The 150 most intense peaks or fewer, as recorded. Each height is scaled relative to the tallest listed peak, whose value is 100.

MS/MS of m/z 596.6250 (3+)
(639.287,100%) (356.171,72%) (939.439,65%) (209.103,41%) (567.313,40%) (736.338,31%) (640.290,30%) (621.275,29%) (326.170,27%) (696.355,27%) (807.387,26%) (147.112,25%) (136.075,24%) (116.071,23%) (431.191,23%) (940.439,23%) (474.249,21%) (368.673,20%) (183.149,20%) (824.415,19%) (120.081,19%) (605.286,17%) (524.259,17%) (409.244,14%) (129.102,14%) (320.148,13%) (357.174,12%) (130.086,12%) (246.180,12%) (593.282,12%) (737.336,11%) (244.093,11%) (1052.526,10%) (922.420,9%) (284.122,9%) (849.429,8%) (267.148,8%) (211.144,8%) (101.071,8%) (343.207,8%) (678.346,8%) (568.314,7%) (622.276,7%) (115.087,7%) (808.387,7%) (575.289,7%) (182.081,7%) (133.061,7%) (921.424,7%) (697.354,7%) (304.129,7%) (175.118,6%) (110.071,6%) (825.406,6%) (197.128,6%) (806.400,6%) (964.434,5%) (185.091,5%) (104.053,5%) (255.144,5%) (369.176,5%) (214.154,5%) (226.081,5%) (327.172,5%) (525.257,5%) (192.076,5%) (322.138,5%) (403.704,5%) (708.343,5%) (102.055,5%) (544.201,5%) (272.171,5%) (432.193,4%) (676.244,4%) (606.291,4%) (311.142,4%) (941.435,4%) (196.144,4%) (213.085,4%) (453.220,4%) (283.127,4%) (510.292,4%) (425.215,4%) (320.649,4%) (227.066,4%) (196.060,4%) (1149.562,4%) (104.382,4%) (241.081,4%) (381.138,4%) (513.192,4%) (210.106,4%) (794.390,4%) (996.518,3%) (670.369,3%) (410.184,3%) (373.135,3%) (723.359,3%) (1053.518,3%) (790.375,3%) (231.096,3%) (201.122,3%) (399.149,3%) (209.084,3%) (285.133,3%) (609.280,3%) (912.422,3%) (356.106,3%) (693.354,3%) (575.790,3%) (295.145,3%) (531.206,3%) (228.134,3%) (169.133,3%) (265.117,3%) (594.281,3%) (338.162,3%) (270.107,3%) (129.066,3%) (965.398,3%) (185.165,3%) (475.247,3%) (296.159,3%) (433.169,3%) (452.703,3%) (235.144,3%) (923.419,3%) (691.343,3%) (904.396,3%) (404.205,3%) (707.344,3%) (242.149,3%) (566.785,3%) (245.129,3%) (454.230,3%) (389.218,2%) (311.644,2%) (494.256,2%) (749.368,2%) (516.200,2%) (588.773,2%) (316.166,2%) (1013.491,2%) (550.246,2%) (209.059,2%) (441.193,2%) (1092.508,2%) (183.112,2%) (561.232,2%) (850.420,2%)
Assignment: AHFPADPLDQEGTYVK 0.99
Modifications: none | Elemental formula: C81H118N20O26 | Calculated mass: 1786.8526 Da | Matched intensity: 75% | Bonds covered: 14 of 15 | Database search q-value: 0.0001 | Protein: COP1-interacting protein 7 (AXG93_3544s1010, A0A176VPS5) | Location: 989-1004 | Species: Marchantia polymorpha | Order not shown by the fragments: A1-H2
Fragment assignments: 101.071 is imm. Q, 102.055 is imm. E, 110.071 is imm. H, 120.081 is imm. F, 129.102 is y1-H2O, 130.086 is y1-NH3, 136.075 is imm. Y, 147.112 is y1, 183.149 is internal PL-CO, 185.091 is internal DP-CO, 209.103 is b2, 210.106 is b2 M+1, 211.144 is internal PL, 213.085 is internal DP, 244.093 is internal DQ, 245.129 is internal FP, 246.180 is y2, 265.117 is internal TY, 284.122 is internal PAD, 285.133 is internal HF, 304.129 is internal GTY-H2O, 311.142 is b6-H2O^2, 311.644 is b6-H2O^2 M+1, 316.166 is internal FPA, 320.148 is b6^2, 320.649 is b6^2 M+1, 322.138 is internal GTY, 326.170 is internal DPL, 327.172 is internal DPL M+1, 338.162 is b3-H2O, 356.171 is b3, 357.174 is internal LDQ, 368.673 is b7^2, 369.176 is b7^2 M+1, 373.135 is internal DQE, 403.704 is y7-H2O^2, 404.205 is y7-H2O^2 M+1, 409.244 is y3, 425.215 is b8^2, 431.191 is internal FPAD, 432.193 is internal FPAD M+1, 441.193 is internal DPLD, 453.220 is b4, 454.230 is internal PLDQ, 494.256 is internal PADPL, 510.292 is y4, 524.259 is b5, 525.257 is b5 M+1, 567.313 is y5, 568.314 is y5 M+1, 575.289 is y10^2, 575.790 is y10^2 M+1, 621.275 is b6-H2O, 622.276 is b6-H2O M+1, 639.287 is b6, 640.290 is internal PLDQEG, 678.346 is y6-H2O, 696.355 is y6, 697.354 is y6 M+1, 708.343 is y13-NH3^2, 736.338 is b7, 737.336 is b7 M+1, 806.400 is y7-H2O, 807.387 is y7-NH3, 808.387 is y7-NH3 M+1, 824.415 is y7, 849.429 is b8, 921.424 is y8-H2O, 922.420 is y8-NH3, 923.419 is y8-NH3 M+1, 939.439 is y8, 940.439 is y8 M+1, 941.435 is y8 M+2, 1052.526 is y9, 1092.508 is b10

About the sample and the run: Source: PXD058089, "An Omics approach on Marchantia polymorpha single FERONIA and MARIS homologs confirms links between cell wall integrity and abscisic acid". In terms of species, the sample is from Marchantia polymorpha. Sample conditions: run type: fraction series; material: thallus with rhizoids; pooled conditions: Tak-1, Tak-2, Mpfer-1, Mpmri-1; extract: strong cation exchange fractionation; fraction: SCX fraction 7. The digesting enzyme was trypsin. Instrument and fragmentation method: Q Exactive Plus, HCD.